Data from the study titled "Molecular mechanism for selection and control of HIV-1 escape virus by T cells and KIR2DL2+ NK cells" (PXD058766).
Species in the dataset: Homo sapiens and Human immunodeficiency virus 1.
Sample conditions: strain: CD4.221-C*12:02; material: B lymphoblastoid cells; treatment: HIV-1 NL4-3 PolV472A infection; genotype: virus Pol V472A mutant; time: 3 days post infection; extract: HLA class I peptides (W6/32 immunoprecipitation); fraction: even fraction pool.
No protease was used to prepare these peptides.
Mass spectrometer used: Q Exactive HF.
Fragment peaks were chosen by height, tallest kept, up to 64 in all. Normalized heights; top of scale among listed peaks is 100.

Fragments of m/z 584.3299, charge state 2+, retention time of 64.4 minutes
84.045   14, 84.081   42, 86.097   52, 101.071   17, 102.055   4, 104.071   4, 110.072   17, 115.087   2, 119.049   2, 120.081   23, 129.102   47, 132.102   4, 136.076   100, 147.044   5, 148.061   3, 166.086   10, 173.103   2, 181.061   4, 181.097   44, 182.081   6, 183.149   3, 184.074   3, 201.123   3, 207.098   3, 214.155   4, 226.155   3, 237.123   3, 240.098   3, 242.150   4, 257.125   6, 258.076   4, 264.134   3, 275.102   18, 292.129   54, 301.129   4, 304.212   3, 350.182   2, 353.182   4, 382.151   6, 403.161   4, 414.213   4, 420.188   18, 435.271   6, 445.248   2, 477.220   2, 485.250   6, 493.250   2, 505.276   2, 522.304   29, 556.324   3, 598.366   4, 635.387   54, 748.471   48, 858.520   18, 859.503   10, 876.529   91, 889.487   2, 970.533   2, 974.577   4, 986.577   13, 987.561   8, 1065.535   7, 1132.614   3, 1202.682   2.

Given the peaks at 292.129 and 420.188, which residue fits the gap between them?
The gap amounts to 128.059; the matching residue is glutamine (Q) at residue mass 128.059.

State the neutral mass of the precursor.
1166.645 Da = 2 × (m/z − 1.00728).

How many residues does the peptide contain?
9 amino acid residues.

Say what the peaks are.
166.086 [y1 +F], 435.271 [y3 +RL], 522.304 [y4 +S], 635.387 [y5 +I], 748.471 [y6 +I], 876.529 [y7 +Q], 292.129 [b2 +YQ], 420.188 [b3 +Q], 889.487 [b7], 445.248 [b7++], 505.276 [y4-NH3], 858.520 [y7-H2O], 859.503 [y7-NH3], 986.577 [y8-H2O], 987.561 [y8-NH3], 275.102 [b2-NH3], 403.161 [b3-NH3], 264.134 [a2], 201.123 [int. IS], 214.155 [int. QI-CO], 242.150 [int. QI], 257.125 [int. QQ], 84.045 [imm(Q-NH3)], 86.097 [imm(L/I)], 101.071 [imm(Q)], 120.081 [imm(F)], 136.076 [imm(Y)]

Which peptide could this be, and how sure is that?
YQQIISRLF - near certain, 99%